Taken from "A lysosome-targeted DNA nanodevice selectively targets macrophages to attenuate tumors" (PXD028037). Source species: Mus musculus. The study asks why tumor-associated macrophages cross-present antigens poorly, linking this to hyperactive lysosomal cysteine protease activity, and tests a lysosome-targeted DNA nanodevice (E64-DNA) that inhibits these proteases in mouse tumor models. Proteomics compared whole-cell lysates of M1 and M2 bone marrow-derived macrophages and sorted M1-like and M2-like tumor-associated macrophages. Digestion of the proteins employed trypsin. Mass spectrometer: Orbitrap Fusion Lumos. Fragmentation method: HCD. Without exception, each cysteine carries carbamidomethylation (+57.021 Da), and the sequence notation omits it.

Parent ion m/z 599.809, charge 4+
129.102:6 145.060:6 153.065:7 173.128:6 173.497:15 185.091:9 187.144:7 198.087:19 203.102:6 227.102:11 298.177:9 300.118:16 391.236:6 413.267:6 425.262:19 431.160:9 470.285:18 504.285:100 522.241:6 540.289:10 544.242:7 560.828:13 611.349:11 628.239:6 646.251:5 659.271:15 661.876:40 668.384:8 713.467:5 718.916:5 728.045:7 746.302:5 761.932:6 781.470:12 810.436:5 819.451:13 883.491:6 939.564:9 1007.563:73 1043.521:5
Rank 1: GSAPSDMLDSLTTIPELKDHLR - 0.99
PTMs: none; Chemical formula: C102H170N28O36S; Monoisotopic mass: 2395.2053 Da; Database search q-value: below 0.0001; Protein's organism: Mus musculus; Measured neutral mass: 2395.207 Da; Stretches of unproven order: G1-S2, A3-M7, S10-L11, P15-E16, H20-R22
Ions assigned: 145.060 b2, 185.091 internal PS, 198.087 b3-H2O, 203.102 internal TT, 227.102 internal PE, 300.118 internal PSD, 391.236 y6++, 425.262 y3, 431.160 internal PSDM, 504.285 y8++, 540.289 y4, 544.242 internal PSDML, 560.828 y9++, 611.349 y10++, 628.239 b7-H2O, 646.251 b7, 659.271 internal PSDMLD, 661.876 y11++, 668.384 y5, 761.932 y13++, 781.470 y6, 810.436 y14-H2O++, 819.451 y14++, 1007.563 y8